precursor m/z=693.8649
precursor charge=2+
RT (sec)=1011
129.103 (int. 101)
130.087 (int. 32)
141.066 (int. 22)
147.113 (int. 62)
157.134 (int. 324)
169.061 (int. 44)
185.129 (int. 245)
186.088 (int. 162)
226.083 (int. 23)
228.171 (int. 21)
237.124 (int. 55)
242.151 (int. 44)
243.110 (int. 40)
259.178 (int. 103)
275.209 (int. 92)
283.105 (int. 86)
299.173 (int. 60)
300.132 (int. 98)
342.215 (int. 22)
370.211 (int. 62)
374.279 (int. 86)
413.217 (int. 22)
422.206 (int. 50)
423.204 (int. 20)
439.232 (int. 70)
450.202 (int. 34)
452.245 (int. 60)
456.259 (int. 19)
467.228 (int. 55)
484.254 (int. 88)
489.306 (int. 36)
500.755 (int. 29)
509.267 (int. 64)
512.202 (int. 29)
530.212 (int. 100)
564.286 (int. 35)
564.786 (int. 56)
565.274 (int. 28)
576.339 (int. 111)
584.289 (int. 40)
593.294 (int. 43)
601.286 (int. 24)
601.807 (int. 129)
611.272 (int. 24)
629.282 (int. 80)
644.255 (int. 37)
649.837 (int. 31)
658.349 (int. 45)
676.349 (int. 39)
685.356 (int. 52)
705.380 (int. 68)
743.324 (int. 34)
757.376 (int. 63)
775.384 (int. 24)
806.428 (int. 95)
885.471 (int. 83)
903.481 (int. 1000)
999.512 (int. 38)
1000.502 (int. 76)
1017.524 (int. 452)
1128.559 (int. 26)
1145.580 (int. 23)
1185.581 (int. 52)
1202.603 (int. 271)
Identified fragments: 147.11 is y1 +K, 275.21 is y2 +K, 374.28 is y3 +V, 489.31 is y4 +D, 576.34 is y5 +S, 705.38 is y6 +E, 806.43 is y7 +T, 903.48 is y8 +P, 452.25 is y8++, 1017.52 is y9 +N, 509.27 is y9++, 1145.58 is y10 +Q, 1202.60 is y11 +G, 601.81 is y11++, 658.35 is y12++ +L, 185.13 is b2 +AL, 242.15 is b3 +G, 370.21 is b4 +Q, 484.25 is b5 +N, 129.10 is y1-H2O, 130.09 is y1-NH3, 885.47 is y8-H2O, 999.51 is y9-H2O, 1000.50 is y9-NH3, 500.76 is y9-NH3++, 1128.56 is y10-NH3, 564.79 is y10-NH3++, 1185.58 is y11-NH3, 593.29 is y11-NH3++, 649.84 is y12-NH3++, 467.23 is b5-NH3, 564.29 is b6-NH3, 157.13 is a2, 342.22 is a4, 456.26 is a5, 685.36 is parent-NH3++, 186.09 is int GQ, 228.17 is int VK, 243.11 is int QN, 299.17 is int LGQ, 300.13 is int GQN, 413.22 is int LGQN, 530.21 is int PTESD, 629.28 is int PTESDV
Proposed peptide: ALGQNPTESDVKK 99%
Mods: none
Molecular formula: C58H99N17O22
Calculated mass: 1385.7151 Da
Explained intensity: 85%
Cleavages seen: 12 of 12
Protein: Myosin-2 essential light chain (Mlc-c, P54357)
Position in protein: 38-50
Species: Drosophila melanogaster
Neutral mass: 1385.715 Da
Stretches of unproven order: none

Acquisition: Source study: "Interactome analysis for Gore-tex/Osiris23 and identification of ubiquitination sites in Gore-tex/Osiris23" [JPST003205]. Sample from Drosophila melanogaster. Experimental condition: strain: Schneider 2 (S2) cells; material: cultured cells; medium: Sf-900II serum-free medium. Peptides were generated by digestion with trypsin.